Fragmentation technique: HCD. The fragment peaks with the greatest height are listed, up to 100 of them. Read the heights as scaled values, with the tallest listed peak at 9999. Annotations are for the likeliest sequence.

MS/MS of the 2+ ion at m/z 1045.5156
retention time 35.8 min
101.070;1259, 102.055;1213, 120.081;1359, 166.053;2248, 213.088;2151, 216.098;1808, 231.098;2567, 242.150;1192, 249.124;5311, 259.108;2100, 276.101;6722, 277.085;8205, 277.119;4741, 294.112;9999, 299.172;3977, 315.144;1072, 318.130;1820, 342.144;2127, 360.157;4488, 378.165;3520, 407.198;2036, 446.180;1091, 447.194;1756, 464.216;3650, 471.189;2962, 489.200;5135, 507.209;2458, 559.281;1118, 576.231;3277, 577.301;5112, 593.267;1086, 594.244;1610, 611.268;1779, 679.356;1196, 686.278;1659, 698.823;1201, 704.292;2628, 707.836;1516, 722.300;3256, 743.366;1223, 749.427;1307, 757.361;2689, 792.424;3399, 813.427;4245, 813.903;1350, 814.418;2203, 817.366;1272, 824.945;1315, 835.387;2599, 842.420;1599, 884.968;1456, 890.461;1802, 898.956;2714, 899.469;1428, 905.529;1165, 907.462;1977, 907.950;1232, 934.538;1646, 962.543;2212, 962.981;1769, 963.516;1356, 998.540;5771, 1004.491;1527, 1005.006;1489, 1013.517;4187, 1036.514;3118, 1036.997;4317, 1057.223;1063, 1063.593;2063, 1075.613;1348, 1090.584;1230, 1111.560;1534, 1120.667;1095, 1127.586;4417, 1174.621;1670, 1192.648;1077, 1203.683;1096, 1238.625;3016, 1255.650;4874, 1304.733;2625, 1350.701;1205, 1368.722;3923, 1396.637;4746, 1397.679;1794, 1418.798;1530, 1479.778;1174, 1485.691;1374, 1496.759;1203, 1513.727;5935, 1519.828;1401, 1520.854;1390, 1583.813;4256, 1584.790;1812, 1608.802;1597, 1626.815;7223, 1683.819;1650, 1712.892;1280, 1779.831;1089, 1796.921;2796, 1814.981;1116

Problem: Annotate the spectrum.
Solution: 101.070 = immonium Q | 102.055 = a1 | 120.081 = immonium F | 166.053 = y1 | 213.088 = int TE-H2O | 216.098 = int SQ | 231.098 = int TE | 242.150 = int QL | 249.124 = a2 | 259.108 = b2-H2O | 276.101 = y2-H2O | 277.085 = y2-NH3 | 277.119 = b2 | 294.112 = y2 | 299.172 = int GLQ | 318.130 = int TES | 360.157 = b3-H2O | 378.165 = b3 | 407.198 = y3 | 447.194 = y4-NH3 | 464.216 = y4 | 489.200 = b4-H2O | 507.209 = b4 | 576.231 = b5-H2O | 577.301 = y5 | 594.244 = b5 | 698.823 = b12-H2O^2 | 704.292 = b6-H2O | 707.836 = b12^2 | 722.300 = b6 | 749.427 = y7-CH4SO | 757.361 = b13^2 | 792.424 = y14^2 | 813.427 = y7 | 813.903 = b14^2 | 817.366 = b7-H2O | 835.387 = b7 | 842.420 = b15^2 | 890.461 = b16-NH3^2 | 898.956 = b16^2 | 907.462 = y16^2 | 962.981 = b17^2 | 998.540 = y9 | 1013.517 = prec-CH4SO^2 | 1036.514 = prec-H2O^2 | 1036.997 = prec-NH3^2 | 1063.593 = y10-CH4SO | 1127.586 = y10 | 1238.625 = y11-NH3 | 1255.650 = y11 | 1304.733 = y12-CH4SO | 1350.701 = y12-H2O | 1368.722 = y12 | 1396.637 = b12-H2O | 1479.778 = y13-NH3 | 1513.727 = b13 | 1519.828 = y14-CH4SO | 1583.813 = y14 | 1608.802 = b14-H2O | 1626.815 = b14 | 1683.819 = b15 | 1712.892 = y15 | 1796.921 = b16

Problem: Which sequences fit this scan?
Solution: EFTESQLQEGKHVIGLQM(+15.99) (high)

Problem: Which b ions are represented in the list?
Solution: b2, b3, b4, b5, b6, b7, b12, b13, b14, b15, b16 and b17.

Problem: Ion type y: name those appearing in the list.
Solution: y1, y2, y3, y4, y5, y7, y9, y10, y11, y12, y14, y15 and y16.

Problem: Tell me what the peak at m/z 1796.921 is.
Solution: The ion at m/z 1796.921 is b16, corresponding to the first 16 residues (EFTESQLQEGKHVIGL), charge 1+.

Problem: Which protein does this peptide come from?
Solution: Transgelin (TAGLN, Q01995), residues 162 to 179.